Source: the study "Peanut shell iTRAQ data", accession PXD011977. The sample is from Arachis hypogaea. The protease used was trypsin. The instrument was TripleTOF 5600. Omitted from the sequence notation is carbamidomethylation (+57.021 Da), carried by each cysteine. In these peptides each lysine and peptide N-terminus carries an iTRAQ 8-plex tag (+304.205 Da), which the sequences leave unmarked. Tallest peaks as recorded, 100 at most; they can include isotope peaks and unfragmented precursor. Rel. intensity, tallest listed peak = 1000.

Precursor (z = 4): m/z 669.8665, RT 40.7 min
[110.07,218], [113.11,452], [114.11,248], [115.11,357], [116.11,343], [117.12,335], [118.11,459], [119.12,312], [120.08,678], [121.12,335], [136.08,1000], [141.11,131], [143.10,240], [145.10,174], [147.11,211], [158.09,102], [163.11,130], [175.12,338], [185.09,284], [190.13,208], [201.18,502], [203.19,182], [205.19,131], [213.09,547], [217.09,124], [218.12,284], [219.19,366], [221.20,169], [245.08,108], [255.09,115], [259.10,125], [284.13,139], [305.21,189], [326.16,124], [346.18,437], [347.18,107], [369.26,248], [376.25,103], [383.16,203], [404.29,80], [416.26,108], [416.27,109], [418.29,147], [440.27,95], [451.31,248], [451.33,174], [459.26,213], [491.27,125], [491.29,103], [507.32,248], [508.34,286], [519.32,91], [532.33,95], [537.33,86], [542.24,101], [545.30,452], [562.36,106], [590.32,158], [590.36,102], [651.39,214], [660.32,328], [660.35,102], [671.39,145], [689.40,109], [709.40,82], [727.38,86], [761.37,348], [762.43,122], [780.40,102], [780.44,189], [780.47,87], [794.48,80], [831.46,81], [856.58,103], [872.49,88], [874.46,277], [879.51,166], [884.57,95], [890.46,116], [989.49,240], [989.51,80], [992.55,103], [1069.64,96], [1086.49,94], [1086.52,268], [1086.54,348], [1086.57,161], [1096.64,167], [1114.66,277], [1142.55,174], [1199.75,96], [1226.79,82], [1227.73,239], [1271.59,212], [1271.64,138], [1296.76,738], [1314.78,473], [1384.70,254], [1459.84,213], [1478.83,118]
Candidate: KFETLSYLPDLTDEQLR - confident, 99%
Calculated mass: 2675.4632 Da | Intensity explained: 38% | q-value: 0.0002 | From protein: Ribulose bisphosphate carboxylase small subunit (rbcS, A0A075M506) | Location: 62-78 | Taxon: Arachis hypogaea | Measured neutral mass: 2675.437 Da | Order not shown by the fragments: Y7-L8, Q15-L16
Labelled peaks:
175.12: y(1)+
416.26: y(3)+
545.30: y(4)+
660.32: y(5)+
761.37: y(6)+
874.46: y(7)+
989.49: y(8)+
1086.54: y(9)+
369.26: b(1)++
884.57: b(2)+
507.32: b(3)++
1114.66: b(4)+
1227.73: b(5)+
1314.78: b(6)+
158.09: y(1)-NH3+
1096.64: b(4)-H2O+
1296.76: b(6)-H2O+
1459.84: b(7)-H2O+
856.58: a(2)+
305.21: whole tag
113.11: reporter
114.11: reporter
115.11: reporter
116.11: reporter
117.12: reporter
118.11: reporter
119.12: reporter